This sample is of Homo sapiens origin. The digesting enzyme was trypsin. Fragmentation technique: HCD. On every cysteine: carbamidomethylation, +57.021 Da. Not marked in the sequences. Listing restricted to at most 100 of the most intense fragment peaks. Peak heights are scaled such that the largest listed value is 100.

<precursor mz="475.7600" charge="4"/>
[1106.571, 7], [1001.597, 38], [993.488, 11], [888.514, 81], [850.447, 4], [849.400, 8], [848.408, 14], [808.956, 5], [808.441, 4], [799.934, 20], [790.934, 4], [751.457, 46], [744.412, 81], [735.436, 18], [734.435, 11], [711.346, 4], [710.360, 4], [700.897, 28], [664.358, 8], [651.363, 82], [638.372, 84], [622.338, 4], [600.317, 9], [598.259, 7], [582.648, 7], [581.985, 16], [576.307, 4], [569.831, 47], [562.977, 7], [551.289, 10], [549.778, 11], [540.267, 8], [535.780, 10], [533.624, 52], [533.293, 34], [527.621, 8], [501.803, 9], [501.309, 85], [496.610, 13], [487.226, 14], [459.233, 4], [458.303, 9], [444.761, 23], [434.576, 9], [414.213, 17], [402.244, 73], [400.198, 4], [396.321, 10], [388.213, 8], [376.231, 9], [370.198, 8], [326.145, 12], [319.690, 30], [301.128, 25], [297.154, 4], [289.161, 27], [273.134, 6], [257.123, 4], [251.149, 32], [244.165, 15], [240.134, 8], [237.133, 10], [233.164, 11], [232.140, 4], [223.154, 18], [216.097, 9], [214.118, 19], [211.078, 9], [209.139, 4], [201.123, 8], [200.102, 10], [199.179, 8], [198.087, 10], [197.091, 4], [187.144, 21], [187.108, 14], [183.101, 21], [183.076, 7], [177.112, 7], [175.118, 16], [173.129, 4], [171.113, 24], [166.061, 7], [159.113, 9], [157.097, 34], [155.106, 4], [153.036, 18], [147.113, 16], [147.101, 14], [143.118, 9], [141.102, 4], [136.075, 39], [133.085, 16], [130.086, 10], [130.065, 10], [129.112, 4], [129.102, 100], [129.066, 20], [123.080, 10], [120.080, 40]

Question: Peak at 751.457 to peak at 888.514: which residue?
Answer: Gap of 137.057 observed, consistent with residue mass 137.059 for histidine (H).

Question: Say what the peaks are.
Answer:
m/z 175.118: y1 +R
m/z 232.140: y2 +G
m/z 289.161: y3 +G
m/z 402.244: y4 +L
m/z 501.309: y5 +V
m/z 638.372: y6 +H
m/z 319.690: y6++
m/z 751.457: y7 +I
m/z 376.231: y7++
m/z 888.514: y8 +H
m/z 444.761: y8++
m/z 1001.597: y9 +L
m/z 569.831: y10++ +H
m/z 651.363: y11++ +Y
m/z 434.576: y11+++
m/z 700.897: y12++ +V
m/z 744.412: y13++ +S
m/z 496.610: y13+++
m/z 808.441: y14++ +Q
m/z 562.977: y15+++ +A
m/z 581.985: y16+++ +G
m/z 157.097: b1 +(carb)-L
m/z 214.118: b2 +G
m/z 734.435: y7-NH3
m/z 799.934: y14-NH3++
m/z 129.102: a1
m/z 129.066: int(GA)
m/z 143.118: int(LG-CO)
m/z 159.113: int(SV-CO)
m/z 171.113: int(LG)
m/z 187.108: int(SV)
m/z 198.087: int(QS-H2O)
m/z 200.102: int(AQ)
m/z 209.139: int(HV-CO)
m/z 216.097: int(QS)
m/z 223.154: int(HL-CO)
m/z 237.133: int(HV)
m/z 251.149: int(HL)
m/z 257.123: int(GAQ)
m/z 273.134: int(YH-CO)
m/z 301.128: int(YH)
m/z 400.198: int(VYH)
m/z 414.213: int(YHL)
m/z 487.226: int(SVYH)
m/z 129.112: R immonium
m/z 136.075: Y immonium

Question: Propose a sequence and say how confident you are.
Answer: (carb)-LGAQSVYHLHIHVLGGR - 0.99

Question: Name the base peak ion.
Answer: Peak at m/z 129.102, assigned a1: the first residue (L), charge 1+, minus CO.

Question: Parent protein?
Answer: Adenosine 5'-monophosphoramidase HINT2 (HINT2, Q9BX68), residues 140 to 156.

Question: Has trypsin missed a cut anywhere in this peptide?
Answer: No, none.

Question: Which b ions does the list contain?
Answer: b1 and b2.